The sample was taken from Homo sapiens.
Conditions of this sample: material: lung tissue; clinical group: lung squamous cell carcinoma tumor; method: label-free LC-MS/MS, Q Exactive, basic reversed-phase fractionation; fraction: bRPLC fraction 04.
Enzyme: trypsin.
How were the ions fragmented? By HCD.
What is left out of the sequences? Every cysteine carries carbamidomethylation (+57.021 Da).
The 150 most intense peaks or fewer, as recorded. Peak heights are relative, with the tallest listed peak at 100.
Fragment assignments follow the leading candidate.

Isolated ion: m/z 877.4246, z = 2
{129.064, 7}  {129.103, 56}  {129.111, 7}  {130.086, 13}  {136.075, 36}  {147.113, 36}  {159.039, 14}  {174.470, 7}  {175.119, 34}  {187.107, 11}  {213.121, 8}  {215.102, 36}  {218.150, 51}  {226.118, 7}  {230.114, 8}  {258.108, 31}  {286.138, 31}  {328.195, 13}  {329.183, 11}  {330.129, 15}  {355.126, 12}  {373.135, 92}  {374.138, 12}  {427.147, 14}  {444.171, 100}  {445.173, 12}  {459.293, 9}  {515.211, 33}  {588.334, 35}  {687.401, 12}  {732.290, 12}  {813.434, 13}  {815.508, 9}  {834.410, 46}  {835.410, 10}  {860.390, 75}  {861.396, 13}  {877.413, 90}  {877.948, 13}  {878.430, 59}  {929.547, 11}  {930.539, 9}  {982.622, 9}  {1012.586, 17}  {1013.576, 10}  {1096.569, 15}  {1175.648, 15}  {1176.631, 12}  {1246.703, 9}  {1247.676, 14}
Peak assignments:
  129.10 y(1)-18
  130.09 y(1)-17
  136.08 imm. Y
  147.11 y(1)
  159.04 b(1)
  218.15 y(2)
  230.11 a(2)
  258.11 b(2)
  328.20 y(3)-18
  329.18 y(3)-17
  355.13 b(3)-18
  373.14 b(3)
  374.14 b(3)+i
  459.29 y(4)
  588.33 y(5)
  687.40 y(6)
  929.55 y(8)
Rank 1: (carb)-DVDSAYMNKVELQAK
Posterior probability: 0.90
Alternative assignments: (carb)-DVDASYMNKVELQAK 0.05
Two adjacent residues could be the other way round.
PTMs: carbamylation on the N-terminus
Elemental formula: C74H120N20O27S
Explained intensity: 37%
Bond coverage: 9 of 14
Species: Homo sapiens
Precursor neutral mass: 1752.835 Da